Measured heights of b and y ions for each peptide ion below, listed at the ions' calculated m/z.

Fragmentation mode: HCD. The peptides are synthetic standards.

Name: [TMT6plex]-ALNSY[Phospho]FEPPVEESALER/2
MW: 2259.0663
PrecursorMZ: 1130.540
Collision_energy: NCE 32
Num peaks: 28
175.119 28 y1
301.207 39 b1
304.162 5 y2
414.291 37 b2
417.246 5 y3
488.283 5 y4
528.334 30 b3
563.791 3 y10++
575.315 21 y5
615.366 12 b4
704.357 14 y6
833.400 11 y7
858.396 9 b5
932.468 2 y8
1005.464 15 b6
1029.521 10 y9
1126.574 100 y10
1134.507 82 b7
1231.560 5 b8
1255.616 9 y11
1402.685 8 y12
1427.681 3 b10
1556.724 3 b11
1645.715 2 y13
1685.766 3 b12
1732.747 6 y14
1846.790 7 y15
1959.874 3 y16

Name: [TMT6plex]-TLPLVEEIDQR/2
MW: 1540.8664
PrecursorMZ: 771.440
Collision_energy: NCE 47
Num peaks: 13
175.119 27 y1
303.178 100 y2
331.218 61 b1
418.204 2 y3
444.302 28 b2
531.289 3 y4
541.355 2 b3
654.439 12 b4
660.331 2 y5
753.507 3 b5
882.550 2 b6
888.442 1 y7
1098.579 2 y9

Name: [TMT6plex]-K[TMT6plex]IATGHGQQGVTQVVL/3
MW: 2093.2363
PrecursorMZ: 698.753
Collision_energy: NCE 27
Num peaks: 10
231.170 59 y2
533.842 24 b6++
562.353 6 b7++
626.382 35 b8++
690.412 35 b9++
718.922 35 b10++
768.457 100 b11++
818.980 47 b12++
883.010 88 b13++
932.544 65 b14++

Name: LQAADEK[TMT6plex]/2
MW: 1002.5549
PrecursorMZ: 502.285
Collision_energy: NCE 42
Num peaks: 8
242.150 89 b2
313.187 26 b3
376.276 65 y1
505.318 99 y2
620.345 53 y3
691.382 52 y4
762.419 100 y5
890.478 4 y6

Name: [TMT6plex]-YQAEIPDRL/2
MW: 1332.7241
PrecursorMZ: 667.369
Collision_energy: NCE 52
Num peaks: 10
132.102 3 y1
288.203 59 y2
393.234 72 b1
403.230 2 y3
500.283 38 y4
521.292 100 b2
592.329 50 b3
613.367 6 y5
721.372 35 b4
834.456 1 b5

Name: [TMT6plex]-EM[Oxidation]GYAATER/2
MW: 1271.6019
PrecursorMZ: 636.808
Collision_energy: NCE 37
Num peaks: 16
175.119 100 y1
304.162 7 y2
359.213 45 b1
405.209 4 y3
476.246 6 y4
506.248 4 b2
547.283 10 y5
563.270 5 b3
710.347 6 y6
726.333 13 b4
767.368 35 y7
797.370 16 b5
868.407 17 b6
914.404 4 y8
969.455 6 b7
1098.497 6 b8

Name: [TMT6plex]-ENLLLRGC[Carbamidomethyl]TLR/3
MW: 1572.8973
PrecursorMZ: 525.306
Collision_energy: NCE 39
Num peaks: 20
175.119 96 y1
288.203 8 y2
359.213 14 b1
381.706 3 y6++
389.251 7 y3
438.248 7 y7++
473.256 77 b2
484.808 17 b6++
494.790 5 y8++
513.319 4 b7++
549.281 7 y4
551.332 5 y9++
586.340 100 b3
593.334 18 b8++
606.303 55 y5
608.353 30 y10++
643.858 48 b9++
699.424 42 b4
700.400 31 b10++
812.508 7 b5

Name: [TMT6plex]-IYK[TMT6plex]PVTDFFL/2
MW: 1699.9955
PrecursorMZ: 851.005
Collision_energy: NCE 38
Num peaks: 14
279.170 4 y2
343.254 12 b1
506.318 5 b2
530.352 9 b5++
580.876 7 b6++
638.389 100 b7++
711.924 21 b8++
785.458 8 b9++
838.435 2 y7
863.576 5 b3
1059.697 1 b5
1195.692 2 y8
1275.771 2 b7
1358.756 2 y9

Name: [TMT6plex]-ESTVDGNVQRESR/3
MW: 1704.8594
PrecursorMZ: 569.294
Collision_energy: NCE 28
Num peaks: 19
175.119 14 y1
262.151 33 y2
338.180 2 y5++
359.213 4 b1
391.194 3 y3
446.245 2 b2
473.247 100 y8++
530.760 1 y9++
547.295 13 y4
630.818 1 y11++
646.361 7 b4
658.344 15 b10++
674.334 10 y12++
722.865 35 b11++
761.388 45 b5
818.409 6 b6
932.452 8 b7
945.486 1 y8
1031.521 1 b8

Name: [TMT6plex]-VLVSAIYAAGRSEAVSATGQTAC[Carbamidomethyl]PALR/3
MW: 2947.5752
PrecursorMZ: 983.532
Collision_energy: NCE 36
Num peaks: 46
175.119 48 y1
288.203 4 y2
329.239 69 b1
442.323 57 b2
456.293 16 y4
541.391 35 b3
616.324 7 y5
628.423 17 b4
665.906 15 b11++
687.361 10 y6
699.460 34 b5
709.422 2 b12++
773.943 23 b13++
788.408 12 y7
809.462 12 b14++
812.544 36 b6
858.996 18 b15++
902.512 14 b16++
916.467 13 y8
938.031 8 b17++
973.488 23 y9
975.608 17 b7
987.495 11 y20++
988.554 12 b18++
1017.065 7 b19++
1046.645 17 b8
1069.026 18 y21++
1074.536 18 y10
1081.094 13 b20++
1117.682 14 b9
1125.568 15 y22++
1131.618 13 b21++
1145.573 17 y11
1161.087 23 y23++
1167.137 11 b22++
1204.603 84 y24++
1232.605 40 y12
1247.152 15 b23++
1254.137 62 y25++
1310.679 100 y26++
1331.197 4 b25++
1331.674 24 y13
1387.739 18 b26++
1402.711 22 y14
1531.753 8 y15
1618.785 15 y16

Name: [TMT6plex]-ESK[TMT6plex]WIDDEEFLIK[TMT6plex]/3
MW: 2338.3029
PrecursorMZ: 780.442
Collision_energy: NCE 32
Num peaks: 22
359.213 9 b1
376.276 69 y1
402.255 11 b3++
489.360 51 y2
495.295 18 b4++
551.837 28 b5++
602.444 28 y3
609.350 92 b6++
666.864 100 b7++
731.385 32 b8++
749.512 30 y4
795.906 68 b9++
869.440 48 b10++
878.555 11 y5
925.982 34 b11++
947.540 3 y11++
982.524 13 b12++
989.582 5 b4
991.056 8 y12++
1007.597 26 y6
1122.624 22 y7
1237.651 7 y8